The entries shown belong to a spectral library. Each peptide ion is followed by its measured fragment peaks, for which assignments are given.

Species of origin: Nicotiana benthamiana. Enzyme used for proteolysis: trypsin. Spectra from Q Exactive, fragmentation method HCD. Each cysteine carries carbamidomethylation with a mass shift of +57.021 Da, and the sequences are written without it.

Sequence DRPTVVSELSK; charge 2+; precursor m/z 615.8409
m/z 157.061 intensiteit 11
m/z 159.076 intensiteit 18
m/z 171.114 intensiteit 25
m/z 174.055 intensiteit 10
m/z 175.119 intensiteit 38
m/z 210.026 intensiteit 49
m/z 212.041 intensiteit 13
m/z 215.139 intensiteit 19
m/z 216.134 intensiteit 16 "y2-H2O"
m/z 228.134 intensiteit 34
m/z 230.113 intensiteit 16
m/z 234.145 intensiteit 61 "y2"
m/z 240.135 intensiteit 14
m/z 255.109 intensiteit 23 "b2-NH3"
m/z 258.145 intensiteit 22
m/z 260.106 intensiteit 55
m/z 272.137 intensiteit 24 "b2"
m/z 285.040 intensiteit 13
m/z 301.188 intensiteit 13
m/z 314.113 intensiteit 10
m/z 330.109 intensiteit 11
m/z 347.229 intensiteit 19 "y3"
m/z 348.166 intensiteit 18
m/z 357.214 intensiteit 34
m/z 359.175 intensiteit 25
m/z 360.235 intensiteit 20
m/z 439.218 intensiteit 10
m/z 440.211 intensiteit 40
m/z 485.284 intensiteit 46
m/z 546.338 intensiteit 25
m/z 558.324 intensiteit 65 "y10 2+"
m/z 561.597 intensiteit 30
m/z 563.309 intensiteit 11 "y5"
m/z 569.302 intensiteit 12 "b5"
m/z 593.972 intensiteit 11
m/z 606.833 intensiteit 20 "prec-H2O 2+"
m/z 661.363 intensiteit 17
m/z 668.373 intensiteit 22 "b6"
m/z 689.377 intensiteit 27
m/z 728.350 intensiteit 15
m/z 763.865 intensiteit 28
m/z 776.413 intensiteit 27
m/z 800.428 intensiteit 15
m/z 803.366 intensiteit 10
m/z 807.380 intensiteit 27
m/z 832.883 intensiteit 10
m/z 841.889 intensiteit 43
m/z 847.442 intensiteit 41
m/z 850.901 intensiteit 35
m/z 856.454 intensiteit 10 "a8"
m/z 858.405 intensiteit 10
m/z 882.478 intensiteit 15
m/z 884.448 intensiteit 100 "b8"
m/z 920.932 intensiteit 29
m/z 929.440 intensiteit 11
m/z 956.449 intensiteit 15
m/z 959.539 intensiteit 25 "y9"
m/z 963.487 intensiteit 13
m/z 969.533 intensiteit 27 "a9"
m/z 997.540 intensiteit 45 "b9"
m/z 1004.475 intensiteit 13
m/z 1021.488 intensiteit 23
m/z 1056.571 intensiteit 11 "a10"
m/z 1084.560 intensiteit 25 "b10"
Conf.: near certain, 99%

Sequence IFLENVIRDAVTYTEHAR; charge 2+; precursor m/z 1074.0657
m/z 175.118 intensiteit 34 "y1"
m/z 228.133 intensiteit 4
m/z 233.164 intensiteit 5 "a2"
m/z 246.155 intensiteit 6 "y2"
m/z 261.159 intensiteit 12 "b2"
m/z 366.188 intensiteit 7 "y3-NH3"
m/z 374.242 intensiteit 3 "b3"
m/z 383.214 intensiteit 40 "y3"
m/z 586.334 intensiteit 10
m/z 603.313 intensiteit 3
m/z 613.304 intensiteit 6 "y5"
m/z 699.370 intensiteit 3 "b6-NH3"
m/z 714.389 intensiteit 7
m/z 716.389 intensiteit 7 "b6"
m/z 776.371 intensiteit 7 "y6"
m/z 814.414 intensiteit 9 "y14-NH3 2+"
m/z 814.905 intensiteit 7
m/z 822.924 intensiteit 38 "y14 2+"
m/z 877.419 intensiteit 13 "y7"
m/z 937.496 intensiteit 5
m/z 943.986 intensiteit 4 "y16 2+"
m/z 951.487 intensiteit 6 "b16 2+"
m/z 976.478 intensiteit 8 "y8"
m/z 985.589 intensiteit 9 "b8"
m/z 987.011 intensiteit 8 "b17 2+"
m/z 995.518 intensiteit 4
m/z 996.016 intensiteit 8
m/z 996.502 intensiteit 7
m/z 1003.596 intensiteit 9
m/z 1035.040 intensiteit 4
m/z 1043.041 intensiteit 4
m/z 1043.549 intensiteit 6
m/z 1044.048 intensiteit 18
m/z 1045.523 intensiteit 9
m/z 1047.520 intensiteit 43 "y9"
m/z 1052.055 intensiteit 32
m/z 1056.549 intensiteit 5
m/z 1057.042 intensiteit 8
m/z 1059.542 intensiteit 4
m/z 1065.062 intensiteit 30 "prec-H2O 2+"
m/z 1065.553 intensiteit 100 "prec-NH3 2+"
m/z 1100.606 intensiteit 34 "b9"
m/z 1144.520 intensiteit 6
m/z 1162.544 intensiteit 19 "y10"
m/z 1171.644 intensiteit 4 "b10"
m/z 1270.700 intensiteit 6 "b11"
m/z 1289.616 intensiteit 6
m/z 1301.625 intensiteit 11 "y11-NH3"
m/z 1302.603 intensiteit 6
m/z 1303.629 intensiteit 5
m/z 1371.760 intensiteit 5 "b12"
m/z 1414.706 intensiteit 15 "y12-NH3"
m/z 1513.782 intensiteit 5 "y13-NH3"
m/z 1534.824 intensiteit 5 "b13"
m/z 1627.810 intensiteit 4 "y14-NH3"
m/z 1635.876 intensiteit 5 "b14"
m/z 1736.911 intensiteit 5 "a15"
m/z 1756.854 intensiteit 4 "y15-NH3"
m/z 1764.911 intensiteit 36 "b15"
m/z 1901.970 intensiteit 5 "b16"
m/z 1945.006 intensiteit 4 "a17"
m/z 1973.026 intensiteit 16 "b17"
m/z 1974.982 intensiteit 6
m/z 1991.026 intensiteit 6
Conf.: near certain, 99%

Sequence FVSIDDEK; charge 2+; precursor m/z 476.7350
m/z 159.076 intensiteit 11
m/z 159.112 intensiteit 15 "internal VS-CO"
m/z 173.128 intensiteit 13 "internal SI-CO"
m/z 175.118 intensiteit 6
m/z 187.107 intensiteit 3 "internal VS"
m/z 201.123 intensiteit 8 "internal SI"
m/z 219.149 intensiteit 79 "a2"
m/z 231.061 intensiteit 3 "internal DD"
m/z 240.133 intensiteit 9
m/z 245.128 intensiteit 3
m/z 247.143 intensiteit 14 "b2"
m/z 258.144 intensiteit 13 "y2-H2O"
m/z 265.117 intensiteit 4
m/z 276.154 intensiteit 20 "y2"
m/z 310.175 intensiteit 26
m/z 360.103 intensiteit 3 "internal DDE"
m/z 390.564 intensiteit 3
m/z 391.183 intensiteit 11 "y3"
m/z 421.208 intensiteit 5
m/z 421.749 intensiteit 3
m/z 423.586 intensiteit 3
m/z 430.756 intensiteit 4
m/z 431.176 intensiteit 5 "internal SIDD"
m/z 439.217 intensiteit 6
m/z 471.286 intensiteit 4
m/z 480.288 intensiteit 5
m/z 506.207 intensiteit 20 "y4"
m/z 512.287 intensiteit 5
m/z 514.800 intensiteit 3
m/z 523.808 intensiteit 4
m/z 542.212 intensiteit 3
m/z 556.830 intensiteit 4
m/z 560.219 intensiteit 3
m/z 561.824 intensiteit 4
m/z 567.314 intensiteit 3
m/z 576.332 intensiteit 3
m/z 576.835 intensiteit 4
m/z 584.838 intensiteit 13
m/z 585.340 intensiteit 49
m/z 602.366 intensiteit 4
m/z 603.367 intensiteit 4
m/z 619.290 intensiteit 5 "y5"
m/z 620.385 intensiteit 3
m/z 625.873 intensiteit 3
m/z 634.874 intensiteit 22
m/z 661.362 intensiteit 4
m/z 678.390 intensiteit 17
m/z 688.316 intensiteit 4 "y6-H2O"
m/z 706.324 intensiteit 100 "y6"
m/z 730.458 intensiteit 6
m/z 731.462 intensiteit 8
m/z 787.377 intensiteit 3 "y7-H2O"
m/z 789.472 intensiteit 3
m/z 805.389 intensiteit 14 "y7"
m/z 829.525 intensiteit 3
m/z 830.529 intensiteit 5
m/z 831.517 intensiteit 3
m/z 832.510 intensiteit 4
m/z 859.501 intensiteit 7
m/z 860.502 intensiteit 12
m/z 917.565 intensiteit 3
m/z 958.566 intensiteit 4
m/z 959.579 intensiteit 9
m/z 960.567 intensiteit 3
Conf.: near certain, 99%

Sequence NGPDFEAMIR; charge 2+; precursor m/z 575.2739
m/z 155.081 intensiteit 13
m/z 169.133 intensiteit 16
m/z 172.072 intensiteit 16 "b2"
m/z 173.129 intensiteit 23
m/z 175.119 intensiteit 64 "y1"
m/z 185.092 intensiteit 13
m/z 185.165 intensiteit 17
m/z 187.144 intensiteit 28
m/z 197.128 intensiteit 26
m/z 198.087 intensiteit 16
m/z 199.071 intensiteit 16
m/z 199.180 intensiteit 13
m/z 201.123 intensiteit 38
m/z 213.087 intensiteit 32
m/z 215.138 intensiteit 56
m/z 224.102 intensiteit 19
m/z 229.118 intensiteit 13
m/z 230.080 intensiteit 43
m/z 240.134 intensiteit 15
m/z 243.133 intensiteit 16
m/z 244.165 intensiteit 30
m/z 246.127 intensiteit 13
m/z 247.109 intensiteit 14
m/z 252.098 intensiteit 18 "b3-NH3"
m/z 258.144 intensiteit 34
m/z 270.109 intensiteit 16 "internal GPD"
m/z 274.121 intensiteit 56
m/z 276.155 intensiteit 13
m/z 290.116 intensiteit 33
m/z 311.105 intensiteit 31
m/z 314.098 intensiteit 21
m/z 325.187 intensiteit 17
m/z 332.107 intensiteit 42
m/z 359.203 intensiteit 15
m/z 361.190 intensiteit 22
m/z 367.125 intensiteit 19 "b4-NH3"
m/z 373.189 intensiteit 78
m/z 389.185 intensiteit 71
m/z 419.242 intensiteit 25 "y3"
m/z 467.275 intensiteit 18
m/z 485.285 intensiteit 31
m/z 489.740 intensiteit 37 "y8 2+"
m/z 490.287 intensiteit 65 "y4"
m/z 491.282 intensiteit 18
m/z 518.253 intensiteit 15 "y9 2+"
m/z 530.195 intensiteit 52
m/z 531.229 intensiteit 38 "b5"
m/z 532.240 intensiteit 12
m/z 547.226 intensiteit 25
m/z 601.312 intensiteit 12 "y5-H2O"
m/z 619.322 intensiteit 83 "y5"
m/z 689.379 intensiteit 15
m/z 720.425 intensiteit 14
m/z 759.359 intensiteit 13
m/z 766.390 intensiteit 100 "y6"
m/z 881.415 intensiteit 81 "y7"
m/z 904.465 intensiteit 20
m/z 905.456 intensiteit 27
m/z 978.474 intensiteit 49 "y8"
m/z 1021.509 intensiteit 12
m/z 1034.511 intensiteit 22
m/z 1035.506 intensiteit 25 "y9"
m/z 1045.470 intensiteit 42
m/z 1094.592 intensiteit 13
Conf.: near certain, 99%